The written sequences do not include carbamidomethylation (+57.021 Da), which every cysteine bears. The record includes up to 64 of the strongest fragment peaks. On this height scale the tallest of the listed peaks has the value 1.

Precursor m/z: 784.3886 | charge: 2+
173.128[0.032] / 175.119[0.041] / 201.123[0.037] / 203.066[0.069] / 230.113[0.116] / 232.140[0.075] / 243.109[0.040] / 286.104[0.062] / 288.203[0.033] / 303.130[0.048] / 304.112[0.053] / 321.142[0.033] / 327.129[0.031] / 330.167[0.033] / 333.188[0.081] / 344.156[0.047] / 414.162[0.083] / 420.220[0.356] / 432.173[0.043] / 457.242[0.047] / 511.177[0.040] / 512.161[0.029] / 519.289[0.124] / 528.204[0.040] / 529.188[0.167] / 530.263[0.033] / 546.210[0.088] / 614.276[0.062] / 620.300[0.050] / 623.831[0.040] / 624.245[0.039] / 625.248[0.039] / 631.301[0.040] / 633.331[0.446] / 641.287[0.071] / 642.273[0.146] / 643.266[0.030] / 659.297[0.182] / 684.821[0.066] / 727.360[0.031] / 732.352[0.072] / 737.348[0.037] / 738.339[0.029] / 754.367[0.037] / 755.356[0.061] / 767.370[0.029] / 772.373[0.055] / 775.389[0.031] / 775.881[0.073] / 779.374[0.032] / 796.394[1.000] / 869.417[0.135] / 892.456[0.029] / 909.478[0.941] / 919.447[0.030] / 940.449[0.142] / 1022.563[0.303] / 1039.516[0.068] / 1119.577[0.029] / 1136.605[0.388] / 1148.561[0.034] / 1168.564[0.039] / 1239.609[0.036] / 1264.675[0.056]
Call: SDTQNLLYNVSTGR
Confidence: 99%
Formula: C65H106N20O25 | Calculated mass: 1566.7638 Da | Mass error: -0.7 ppm | Matched intensity: 80% | Bonds covered: 12 of 13 | Neutral mass: 1566.763 Da | Order taken from the database: S1-D2
What each peak is: 796.394 -> y7, 909.478 -> y8, 633.331 -> y6, 1136.605 -> y10, 420.220 -> y4, 1022.563 -> y9, 659.297 -> b6, 529.188 -> b5-NH3, 642.273 -> b6-NH3, 519.289 -> y5, 230.113 -> TQ internal, 546.210 -> b5, 414.162 -> b4-H2O, 333.188 -> y3, 232.140 -> y2, 775.881 -> parent-NH3++, 641.287 -> b6-H2O, 203.066 -> b2, 286.104 -> b3-H2O, 755.356 -> b7-NH3, 1264.675 -> y11, 304.112 -> b3, 457.242 -> TQNL internal, 344.156 -> TQN internal, 432.173 -> b4, 175.119 -> y1, 623.831 -> y11-H2O++, 243.109 -> QN internal, 528.204 -> b5-H2O, 631.301 -> a6, 754.367 -> b7-H2O, 1148.561 -> b10, 779.374 -> y7-NH3, 775.389 -> parent-H2O++, 1119.577 -> y10-NH3, 892.456 -> y8-NH3

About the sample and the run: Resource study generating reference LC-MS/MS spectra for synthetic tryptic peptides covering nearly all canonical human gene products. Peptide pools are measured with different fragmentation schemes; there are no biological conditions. Sample details: run type: standard. Tandem mass spectra were obtained by HCD. Material: synthetic peptides.